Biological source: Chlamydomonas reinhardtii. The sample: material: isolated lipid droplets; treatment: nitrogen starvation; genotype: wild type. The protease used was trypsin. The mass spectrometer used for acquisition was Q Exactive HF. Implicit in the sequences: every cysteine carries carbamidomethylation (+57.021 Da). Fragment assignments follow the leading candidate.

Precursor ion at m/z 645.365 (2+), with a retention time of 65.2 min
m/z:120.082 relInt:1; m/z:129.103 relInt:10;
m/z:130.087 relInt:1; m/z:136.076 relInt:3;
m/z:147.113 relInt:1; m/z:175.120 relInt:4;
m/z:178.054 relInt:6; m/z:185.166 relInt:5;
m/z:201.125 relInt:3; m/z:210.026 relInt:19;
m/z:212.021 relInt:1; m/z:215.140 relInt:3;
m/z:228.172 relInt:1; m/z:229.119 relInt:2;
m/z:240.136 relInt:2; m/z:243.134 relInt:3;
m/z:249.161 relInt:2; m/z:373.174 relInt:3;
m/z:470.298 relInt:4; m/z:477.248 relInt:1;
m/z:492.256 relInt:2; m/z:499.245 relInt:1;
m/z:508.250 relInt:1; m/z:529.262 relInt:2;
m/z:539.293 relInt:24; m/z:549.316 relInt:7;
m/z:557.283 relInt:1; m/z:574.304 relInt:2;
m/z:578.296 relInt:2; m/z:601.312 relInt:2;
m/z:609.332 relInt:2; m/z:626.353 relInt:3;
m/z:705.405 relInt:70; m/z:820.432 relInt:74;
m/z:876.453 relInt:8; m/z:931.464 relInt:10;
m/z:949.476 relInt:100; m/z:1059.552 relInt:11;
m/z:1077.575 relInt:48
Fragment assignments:
y9	949.476
y8	820.432
y7	705.405
y10	1077.575
y10²⁺	539.293
y10-H2O	1059.552
y9-H2O	931.464
y5	549.316
a2	185.166
b4	470.298
y1	175.120
KED internal	373.174
VK internal	228.172
immonium F	120.082
Best candidate: IVKEDGVGGLFR (confidence 99%)
Mods: none
Chemical formula: C58H96N16O17
Bonds covered: 6 of 11
Protein: Mitochondrial substrate carrier protein (CHLRE_16g672650v5, A0A2K3CVN0)
Protein positions: 133-144
Species: Chlamydomonas reinhardtii
Observed mass: 1288.715 Da
Stretches of unproven order: I1-V2, G6-V7, G8-F11